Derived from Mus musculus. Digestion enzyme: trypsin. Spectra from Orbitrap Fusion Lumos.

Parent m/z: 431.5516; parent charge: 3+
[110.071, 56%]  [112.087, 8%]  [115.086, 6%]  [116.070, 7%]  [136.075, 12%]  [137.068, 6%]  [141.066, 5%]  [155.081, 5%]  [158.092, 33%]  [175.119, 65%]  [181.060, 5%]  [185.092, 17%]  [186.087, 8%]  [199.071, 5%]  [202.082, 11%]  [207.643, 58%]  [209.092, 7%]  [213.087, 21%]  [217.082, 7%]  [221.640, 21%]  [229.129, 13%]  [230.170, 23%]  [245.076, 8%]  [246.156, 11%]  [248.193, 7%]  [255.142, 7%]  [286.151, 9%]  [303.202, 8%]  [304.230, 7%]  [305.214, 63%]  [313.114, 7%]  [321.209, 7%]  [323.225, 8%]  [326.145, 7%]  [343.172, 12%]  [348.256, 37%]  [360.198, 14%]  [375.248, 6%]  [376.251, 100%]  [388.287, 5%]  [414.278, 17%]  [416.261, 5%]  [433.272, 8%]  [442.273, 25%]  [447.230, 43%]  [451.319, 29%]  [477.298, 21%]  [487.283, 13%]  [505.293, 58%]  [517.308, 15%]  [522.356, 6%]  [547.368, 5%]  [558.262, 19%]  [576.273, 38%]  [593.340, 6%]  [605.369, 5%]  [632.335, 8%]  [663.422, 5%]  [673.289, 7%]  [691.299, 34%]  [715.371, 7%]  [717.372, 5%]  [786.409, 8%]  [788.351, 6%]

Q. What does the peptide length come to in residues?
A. It contains 9 residues.

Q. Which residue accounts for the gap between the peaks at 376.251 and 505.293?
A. The match is glutamate (E): gap 129.042, residue mass 129.043.

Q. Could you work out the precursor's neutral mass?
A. 1291.633 Da, obtained as 3 × (m/z − 1.00728).

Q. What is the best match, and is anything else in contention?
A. [TMTpro]-AEPDESNAR (prob. 99%)

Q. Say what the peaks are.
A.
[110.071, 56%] [unassigned]  [112.087, 8%] [immonium R-17]  [115.086, 6%] [unassigned]  [116.070, 7%] [unassigned]  [136.075, 12%] [unassigned]  [137.068, 6%] [unassigned]  [141.066, 5%] [unassigned]  [155.081, 5%] [unassigned]  [158.092, 33%] [y1-17]  [175.119, 65%] [y1]  [181.060, 5%] [unassigned]  [185.092, 17%] [internal PD-28]  [186.087, 8%] [internal NA]  [199.071, 5%] [internal ES-18]  [202.082, 11%] [internal SN]  [207.643, 58%] [unassigned]  [209.092, 7%] [unassigned]  [213.087, 21%] [internal PD]  [217.082, 7%] [internal ES]  [221.640, 21%] [unassigned]  [229.129, 13%] [y2-17]  [230.170, 23%] [unassigned]  [245.076, 8%] [internal DE]  [246.156, 11%] [y2]  [248.193, 7%] [unassigned]  [255.142, 7%] [unassigned]  [286.151, 9%] [unassigned]  [303.202, 8%] [unassigned]  [304.230, 7%] [unassigned]  [305.214, 63%] [intact tag]  [313.114, 7%] [unassigned]  [321.209, 7%] [unassigned]  [323.225, 8%] [unassigned]  [326.145, 7%] [unassigned]  [343.172, 12%] [y3-17]  [348.256, 37%] [a1]  [360.198, 14%] [y3]  [375.248, 6%] [unassigned]  [376.251, 100%] [b1]  [388.287, 5%] [unassigned]  [414.278, 17%] [unassigned]  [416.261, 5%] [unassigned]  [433.272, 8%] [unassigned]  [442.273, 25%] [unassigned]  [447.230, 43%] [y4]  [451.319, 29%] [unassigned]  [477.298, 21%] [a2]  [487.283, 13%] [b2-18]  [505.293, 58%] [b2]  [517.308, 15%] [unassigned]  [522.356, 6%] [unassigned]  [547.368, 5%] [unassigned]  [558.262, 19%] [y5-18]  [576.273, 38%] [y5]  [593.340, 6%] [unassigned]  [605.369, 5%] [unassigned]  [632.335, 8%] [unassigned]  [663.422, 5%] [unassigned]  [673.289, 7%] [y6-18]  [691.299, 34%] [y6]  [715.371, 7%] [unassigned]  [717.372, 5%] [b4]  [786.409, 8%] [unassigned]  [788.351, 6%] [y7]